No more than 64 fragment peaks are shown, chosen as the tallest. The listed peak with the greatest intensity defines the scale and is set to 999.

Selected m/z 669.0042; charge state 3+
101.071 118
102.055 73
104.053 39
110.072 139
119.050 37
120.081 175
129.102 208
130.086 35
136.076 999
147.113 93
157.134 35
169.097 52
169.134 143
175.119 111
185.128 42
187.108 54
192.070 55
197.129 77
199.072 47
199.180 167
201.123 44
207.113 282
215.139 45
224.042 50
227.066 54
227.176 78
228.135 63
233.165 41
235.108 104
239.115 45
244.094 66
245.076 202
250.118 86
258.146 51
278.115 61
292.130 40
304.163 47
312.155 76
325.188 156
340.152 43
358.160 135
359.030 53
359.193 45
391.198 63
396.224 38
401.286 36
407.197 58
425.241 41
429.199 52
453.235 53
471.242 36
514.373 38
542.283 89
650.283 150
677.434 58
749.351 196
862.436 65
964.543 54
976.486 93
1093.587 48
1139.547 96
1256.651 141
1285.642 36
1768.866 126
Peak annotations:
- imm. Q, 101.071
- a1+, 102.055
- imm. M, 104.053
- y1-H2O+, 129.102
- y1-NH3+, 130.086
- imm. Y, 136.076
- y1+, 147.113
- internal IA-CO, 157.134
- internal AP, 169.097
- internal PV-CO, 169.134
- internal IA, 185.128
- internal PV, 197.129
- internal LI-CO, 199.180
- b2-H2O+, 227.066
- internal LI, 227.176
- internal VQ, 228.135
- internal NE, 244.094
- b2+, 245.076
- internal YN-CO, 250.118
- y2-H2O+, 258.146
- internal YN, 278.115
- internal QY, 292.130
- internal PVQ, 325.188
- b3-H2O+, 340.152
- b3+, 358.160
- internal VQY, 391.198
- internal APVQ, 396.224
- y3+, 407.197
- b4-H2O+, 453.235
- b4+, 471.242
- b5+, 542.283
- y5+, 650.283
- y6+, 749.351
- y7+, 862.436
- y8+, 976.486
- y9+, 1139.547
- b11+, 1256.651
Top candidate: EDLIAPVQYNLVNEMEK - very high, 99%
PTMs: none; Calculated monoisotopic mass: 2003.9874 Da; Error: +1.7 ppm; Matched intensity: 68%; From protein: Uncharacterized acyl--CoA ligase YtcI (ytcI, C0SPB0); Residues: 5-21; Species: Bacillus subtilis; Precursor neutral mass: 2003.991 Da

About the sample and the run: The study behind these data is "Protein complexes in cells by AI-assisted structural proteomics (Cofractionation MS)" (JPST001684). Organism of origin: Bacillus subtilis subsp. subtilis str. 168. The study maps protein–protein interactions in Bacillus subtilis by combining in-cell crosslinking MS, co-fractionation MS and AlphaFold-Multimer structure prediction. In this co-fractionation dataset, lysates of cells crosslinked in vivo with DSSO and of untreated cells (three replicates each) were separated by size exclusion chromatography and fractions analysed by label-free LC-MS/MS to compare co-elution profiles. Sample details: strain: 168. Protease: trypsin. MS used: Q Exactive.